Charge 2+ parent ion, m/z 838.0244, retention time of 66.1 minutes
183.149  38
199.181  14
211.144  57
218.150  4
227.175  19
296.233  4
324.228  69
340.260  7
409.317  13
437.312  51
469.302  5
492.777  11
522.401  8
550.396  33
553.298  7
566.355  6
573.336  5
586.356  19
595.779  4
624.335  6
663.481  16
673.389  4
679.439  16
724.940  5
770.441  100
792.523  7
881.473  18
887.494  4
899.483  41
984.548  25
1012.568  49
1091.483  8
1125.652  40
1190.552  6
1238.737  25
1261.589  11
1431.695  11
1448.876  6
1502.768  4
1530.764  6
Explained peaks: 218.150 (y2); 586.356 (y6); 673.389 (y7); 770.441 (y8); 899.483 (y9); 1012.568 (y10); 1125.652 (y11); 1238.737 (y12); 1448.876 (y14); 724.940 (y14^2); 227.175 (b2); 324.228 (b3); 437.312 (b4); 550.396 (b5); 663.481 (b6); 881.473 (y9-H2O); 199.181 (a2); 296.233 (a3); 409.317 (a4); 522.401 (a5); 183.149 (LP-CO internal); 211.144 (LP internal); 340.260 (IIL internal); 469.302 (ILLE internal); 553.298 (PSPSAL internal); 679.439 (PIILLE internal)
Peptide call: LLPIILLEPSPSALAK
Conf.: very strong, 99%
Mods: none
Chemical formula: C80H139N17O21
Calculated monoisotopic mass: 1674.0331 Da
Precursor error: +0.7 ppm
Cleavages seen: 10 of 15
Protein match: Circadian clock oscillator protein KaiA (kaiA, P74644)
Position in protein: 74-89
Organism: Synechocystis sp.
Observed mass: 1674.034 Da
Residues the ladder does not order: P11-L14, A15-K16

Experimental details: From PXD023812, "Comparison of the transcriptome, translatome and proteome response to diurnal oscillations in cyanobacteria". The origin of the sample is Synechocystis sp. PCC 6803 substr. GT-I. Bead-beating lysis in 8 M urea/TEAB, DTT/CAA reduction-alkylation, Lys-C then trypsin digestion, C18 Sep-Pak cleanup; nanoLC on 50 cm C18 column, 90 min gradient, Q Exactive HF data-dependent Top 8 acquisition. Recorded for this sample: strain: PCC 6803 substrain GT-I; material: cells; medium: BG-11; setting: turbidostat photobioreactor, artificial day-night light regime, 7% CO2. The proteins were cleaved with trypsin. Mass spectrometer Q Exactive HF, fragmentation HCD.